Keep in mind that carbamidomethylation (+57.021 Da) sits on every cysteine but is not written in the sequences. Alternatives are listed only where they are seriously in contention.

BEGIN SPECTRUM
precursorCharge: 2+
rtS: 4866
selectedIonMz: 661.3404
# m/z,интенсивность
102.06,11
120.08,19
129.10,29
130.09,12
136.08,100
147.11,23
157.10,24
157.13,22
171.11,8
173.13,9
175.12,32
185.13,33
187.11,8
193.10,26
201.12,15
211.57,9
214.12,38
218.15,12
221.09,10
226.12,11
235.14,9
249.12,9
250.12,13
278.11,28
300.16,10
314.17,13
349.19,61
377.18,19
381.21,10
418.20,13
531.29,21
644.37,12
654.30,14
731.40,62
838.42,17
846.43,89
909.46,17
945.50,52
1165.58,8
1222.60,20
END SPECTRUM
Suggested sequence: VGGYVDSLLNER, probability 0.99
Chemical formula: C57H92N16O20
Calculated mass: 1320.6674 Da
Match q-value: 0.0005
Neutral mass: 1320.666 Da
Peak labels:
102.06: Imm-E
129.10: a2+
136.08: Imm-Y
157.10: b2+
173.13: int SL-CO
175.12: y1+
193.10: int GY-CO
201.12: int SL
214.12: b3+
221.09: int GY
278.11: int GGY
349.19: a4+
377.18: b4+
418.20: y3+
531.29: y4+
644.37: y5+
731.40: y6+
846.43: y7+
945.50: y8+
1165.58: y10+
1222.60: y11+

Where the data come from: Fecal proteins reduced (DTT), alkylated (iodoacetamide), SP3 bead clean-up, trypsin digestion, two peptide elution fractions; nanoLC on Acclaim PepMap C18 coupled via TriVersa NanoMate to Q Exactive HF, full MS 350-1550 m/z at 120,000 resolution, label-free. Experimental condition: organism: human gut metagenome; material: feces. For digestion, trypsin was used. Data were collected on Q Exactive HF.